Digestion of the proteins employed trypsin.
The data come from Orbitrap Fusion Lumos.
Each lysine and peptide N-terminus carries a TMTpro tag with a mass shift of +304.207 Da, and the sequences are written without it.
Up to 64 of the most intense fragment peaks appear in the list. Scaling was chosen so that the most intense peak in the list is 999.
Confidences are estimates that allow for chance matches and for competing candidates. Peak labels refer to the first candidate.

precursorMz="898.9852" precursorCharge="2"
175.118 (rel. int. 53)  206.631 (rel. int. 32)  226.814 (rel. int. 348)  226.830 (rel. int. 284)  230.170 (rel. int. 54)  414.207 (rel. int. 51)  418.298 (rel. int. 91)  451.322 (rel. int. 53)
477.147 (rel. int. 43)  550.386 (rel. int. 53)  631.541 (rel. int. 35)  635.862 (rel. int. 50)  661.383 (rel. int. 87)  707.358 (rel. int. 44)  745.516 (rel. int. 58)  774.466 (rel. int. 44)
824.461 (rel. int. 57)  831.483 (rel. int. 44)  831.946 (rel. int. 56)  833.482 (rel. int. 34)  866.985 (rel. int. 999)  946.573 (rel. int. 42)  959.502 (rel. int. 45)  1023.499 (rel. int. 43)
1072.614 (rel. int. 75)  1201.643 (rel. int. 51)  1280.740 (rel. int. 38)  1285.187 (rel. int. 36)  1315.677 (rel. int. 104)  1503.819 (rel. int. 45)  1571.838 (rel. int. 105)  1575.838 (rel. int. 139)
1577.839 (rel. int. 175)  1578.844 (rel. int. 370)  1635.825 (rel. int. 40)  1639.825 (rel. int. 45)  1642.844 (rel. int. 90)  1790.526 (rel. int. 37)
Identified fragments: {"y1": 175.118, "y4-17": 414.207, "b1": 418.298, "b3": 661.383, "b4": 774.466, "b5": 831.483, "parent-64(2+)": 866.985, "y9-64": 959.502, "y9": 1023.499, "y12-64": 1315.677}
Peptide call: LNELGLQFM[Oxidation]QGAR (prob. 90%)
PTMs: oxidation on M9 | Theoretical neutral mass: 1795.9575 Da | Mass error: -0.9 ppm | Matched intensity: 39%